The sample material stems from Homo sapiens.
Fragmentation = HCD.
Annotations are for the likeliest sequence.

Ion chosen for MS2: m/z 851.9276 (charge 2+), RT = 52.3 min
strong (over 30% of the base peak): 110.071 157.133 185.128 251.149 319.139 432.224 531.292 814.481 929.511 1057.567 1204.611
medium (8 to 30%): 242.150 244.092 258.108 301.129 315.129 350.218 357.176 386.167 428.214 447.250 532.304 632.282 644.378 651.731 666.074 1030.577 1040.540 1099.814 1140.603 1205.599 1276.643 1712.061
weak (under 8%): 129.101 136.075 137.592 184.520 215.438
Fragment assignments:
110.071  imm(H)
136.075  imm(Y)
157.133  a2
185.128  b2
242.150  b3
244.092  int. QD
251.149  int. LH
258.108  int. DAA
301.129  y2-H2O
315.129  int. GDAA
319.139  y2
350.218  int. VLH
357.176  b4
428.214  b5
432.224  y3
531.292  y4
644.378  y5
814.481  y7
929.511  y8
1040.540  y9-NH3
1057.567  y9
1140.603  y10-CH4SO
1204.611  y10
Best candidate: AIGDAAM[Oxidation]QDGLLVLHY (prob. 99%)
Modified residues: oxidation on M7
Mass error: +0.6 ppm
Matched intensity: 80%
Source protein: Polycomb group RING finger protein 6 (PCGF6, Q9BYE7)
Location: 325-340
Species: Homo sapiens
Neutral mass: 1701.841 Da